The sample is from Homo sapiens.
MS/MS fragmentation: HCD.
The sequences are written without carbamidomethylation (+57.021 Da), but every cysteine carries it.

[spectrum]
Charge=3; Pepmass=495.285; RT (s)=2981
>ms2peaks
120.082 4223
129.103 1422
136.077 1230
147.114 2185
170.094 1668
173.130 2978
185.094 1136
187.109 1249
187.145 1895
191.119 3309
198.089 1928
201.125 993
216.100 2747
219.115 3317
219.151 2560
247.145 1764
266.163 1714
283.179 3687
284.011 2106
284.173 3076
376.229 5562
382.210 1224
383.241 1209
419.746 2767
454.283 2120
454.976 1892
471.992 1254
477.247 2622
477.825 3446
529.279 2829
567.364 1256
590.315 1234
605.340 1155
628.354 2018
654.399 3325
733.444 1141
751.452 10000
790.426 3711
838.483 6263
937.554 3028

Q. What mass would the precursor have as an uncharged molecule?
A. First m/z − 1.00728, then × 3: 1482.833 Da.

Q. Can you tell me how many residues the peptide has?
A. The peptide is 15 residues long.

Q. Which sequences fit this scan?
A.
#1 GGTLAFVSPSLAVHK 0.99

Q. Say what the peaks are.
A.
120.08,immonium F
129.10,y1-H2O
147.11,y1
173.13,internal-SL-CO
185.09,internal-SP
187.11,internal-VS
191.12,internal-AF-CO
198.09,b3-H2O
201.13,internal-SL
216.10,b3
219.12,internal-AF
219.15,internal-FV-CO
247.15,internal-FV
266.16,y2-H2O
284.17,y2
376.23,y7++
382.21,b5-H2O
383.24,y3
419.75,y8++
454.28,y4
529.28,b6-H2O
567.36,y5
628.35,b7-H2O
654.40,y6
733.44,y7-H2O
751.45,y7
838.48,y8
937.55,y9